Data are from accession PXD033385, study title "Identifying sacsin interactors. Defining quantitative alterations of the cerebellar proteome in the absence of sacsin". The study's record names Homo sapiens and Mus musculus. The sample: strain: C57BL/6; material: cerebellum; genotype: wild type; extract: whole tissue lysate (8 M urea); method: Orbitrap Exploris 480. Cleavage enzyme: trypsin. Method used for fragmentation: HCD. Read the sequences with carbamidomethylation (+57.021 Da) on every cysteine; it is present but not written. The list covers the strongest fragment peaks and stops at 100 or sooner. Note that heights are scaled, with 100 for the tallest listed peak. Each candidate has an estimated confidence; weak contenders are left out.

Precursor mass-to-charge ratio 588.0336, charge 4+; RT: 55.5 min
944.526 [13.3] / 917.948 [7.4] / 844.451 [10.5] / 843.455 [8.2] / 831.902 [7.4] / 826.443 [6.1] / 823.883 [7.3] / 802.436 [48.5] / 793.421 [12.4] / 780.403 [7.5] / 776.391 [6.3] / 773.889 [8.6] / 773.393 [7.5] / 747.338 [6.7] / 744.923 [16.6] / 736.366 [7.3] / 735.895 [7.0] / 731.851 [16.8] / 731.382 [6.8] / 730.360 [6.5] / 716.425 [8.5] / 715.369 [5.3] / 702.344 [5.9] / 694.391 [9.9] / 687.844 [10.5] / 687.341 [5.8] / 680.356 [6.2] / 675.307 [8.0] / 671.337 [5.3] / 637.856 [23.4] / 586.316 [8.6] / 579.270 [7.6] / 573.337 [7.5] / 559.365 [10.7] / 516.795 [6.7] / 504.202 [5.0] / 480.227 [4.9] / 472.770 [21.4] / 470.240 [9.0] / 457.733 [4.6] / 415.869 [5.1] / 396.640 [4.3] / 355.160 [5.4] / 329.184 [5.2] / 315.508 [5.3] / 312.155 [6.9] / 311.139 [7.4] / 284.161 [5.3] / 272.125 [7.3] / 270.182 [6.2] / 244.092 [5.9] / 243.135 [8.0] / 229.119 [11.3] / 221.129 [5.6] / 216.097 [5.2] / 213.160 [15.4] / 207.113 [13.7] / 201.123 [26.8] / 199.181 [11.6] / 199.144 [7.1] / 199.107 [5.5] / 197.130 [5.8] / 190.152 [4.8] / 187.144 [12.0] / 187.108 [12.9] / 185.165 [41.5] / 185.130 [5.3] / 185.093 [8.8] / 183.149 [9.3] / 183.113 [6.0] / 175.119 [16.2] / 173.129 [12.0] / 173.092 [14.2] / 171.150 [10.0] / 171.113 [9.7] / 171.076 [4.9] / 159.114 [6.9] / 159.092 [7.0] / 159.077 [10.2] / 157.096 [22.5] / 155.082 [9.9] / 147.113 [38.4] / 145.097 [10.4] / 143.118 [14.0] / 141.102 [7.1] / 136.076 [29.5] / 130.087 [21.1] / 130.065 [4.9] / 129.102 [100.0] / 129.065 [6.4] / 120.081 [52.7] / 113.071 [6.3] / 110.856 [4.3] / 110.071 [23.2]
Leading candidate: GVIDMGNSLIERGACAGSEDAVK (prob. 90%)
Chemical formula: C95H161N29O36S2 | Theoretical neutral mass: 2348.1100 Da | Precursor error: -2.0 ppm | Share of listed intensity explained: 22% | Bond coverage: 8 of 22 | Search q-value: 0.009 | Residues whose order the peaks leave open: G1-V2, D4-N7, S8-L9, E11-C15, A16-D20, A21-V22
Explained peaks: a2 at 129.102, y1 at 147.113, b2 at 157.096, y1-NH3 at 130.087, y14²⁺ at 731.851, y13²⁺ at 675.307, y16²⁺ at 831.902, y3²⁺ at 159.114, y8 at 776.391, b3 at 270.182, y7-H2O at 687.341, int(AGS) at 216.097